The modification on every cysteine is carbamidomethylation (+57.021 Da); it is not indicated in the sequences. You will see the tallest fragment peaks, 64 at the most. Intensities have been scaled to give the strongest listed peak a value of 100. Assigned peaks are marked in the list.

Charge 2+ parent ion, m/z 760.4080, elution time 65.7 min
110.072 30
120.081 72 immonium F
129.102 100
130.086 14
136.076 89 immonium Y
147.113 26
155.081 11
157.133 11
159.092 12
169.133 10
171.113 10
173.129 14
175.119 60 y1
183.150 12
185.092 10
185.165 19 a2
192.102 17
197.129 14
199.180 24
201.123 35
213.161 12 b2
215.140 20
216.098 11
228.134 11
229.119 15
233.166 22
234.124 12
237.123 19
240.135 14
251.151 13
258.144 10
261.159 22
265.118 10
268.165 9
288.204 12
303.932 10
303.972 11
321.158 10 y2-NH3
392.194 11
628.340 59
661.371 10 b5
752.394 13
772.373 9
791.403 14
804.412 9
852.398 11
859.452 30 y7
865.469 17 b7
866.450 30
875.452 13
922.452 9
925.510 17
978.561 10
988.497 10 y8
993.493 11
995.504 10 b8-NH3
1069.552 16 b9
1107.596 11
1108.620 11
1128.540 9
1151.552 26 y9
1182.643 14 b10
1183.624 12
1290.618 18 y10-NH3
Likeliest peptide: VLRYEGFFGLYR
Probability: 99%
Alternatives: none found
Share of listed intensity explained: 33% | Cleavages seen: 8 of 11 | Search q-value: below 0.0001 | Precursor neutral mass: 1518.801 Da

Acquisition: Sample: Mus musculus. enzyme=trypsin. Mass spectrometer: Q Exactive HF. Fragmentation method: HCD.